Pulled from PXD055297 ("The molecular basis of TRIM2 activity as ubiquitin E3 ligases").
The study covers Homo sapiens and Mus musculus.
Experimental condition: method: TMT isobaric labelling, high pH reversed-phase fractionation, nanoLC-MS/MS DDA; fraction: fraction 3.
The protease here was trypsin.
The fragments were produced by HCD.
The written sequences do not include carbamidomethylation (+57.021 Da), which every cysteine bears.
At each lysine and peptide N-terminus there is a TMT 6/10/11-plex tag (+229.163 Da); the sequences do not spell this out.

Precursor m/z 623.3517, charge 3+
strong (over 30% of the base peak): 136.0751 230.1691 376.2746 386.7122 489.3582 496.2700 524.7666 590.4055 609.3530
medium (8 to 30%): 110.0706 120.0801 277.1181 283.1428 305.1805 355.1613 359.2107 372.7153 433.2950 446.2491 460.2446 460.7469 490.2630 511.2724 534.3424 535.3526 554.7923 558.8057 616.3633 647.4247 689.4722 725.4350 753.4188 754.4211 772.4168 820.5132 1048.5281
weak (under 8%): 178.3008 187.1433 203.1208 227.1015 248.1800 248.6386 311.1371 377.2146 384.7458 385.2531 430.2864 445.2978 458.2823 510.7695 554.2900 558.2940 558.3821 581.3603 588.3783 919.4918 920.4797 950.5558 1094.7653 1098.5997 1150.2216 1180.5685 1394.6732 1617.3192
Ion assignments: 376.2746 -> y1; 489.3582 -> y2; 590.4055 -> y3; 689.4722 -> y4; 820.5132 -> y5; 359.2107 -> b1; 496.2700 -> b2; 248.6386 -> b2(2+); 609.3530 -> b3; 305.1805 -> b3(2+); 772.4168 -> b4; 386.7122 -> b4(2+); 919.4918 -> b5; 460.2446 -> b5(2+); 1048.5281 -> b6; 524.7666 -> b6(2+); 581.3603 -> a3; 277.1181 -> int. FE; 283.1428 -> int. YF-28; 311.1371 -> int. YF; 110.0706 -> Imm-H; 120.0801 -> Imm-F; 136.0751 -> Imm-Y; 230.1691 -> intact tag; 460.7469 -> b5(2+) 13C
Assignment: EHLYFEMVTIK
Chance of being right: 99%
Modifications: only the fixed ones | Monoisotopic mass: 1867.0319 Da | Precursor error: +0.7 ppm | Explained intensity: 69% | Bond coverage: 10 of 10 | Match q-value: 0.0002 | Protein: BOS complex subunit NOMO1 (Nomo1, Q6GQT9) | Residues: 374-384 | Protein's organism: Mus musculus | Neutral mass: 1867.033 Da | Stretches of unproven order: none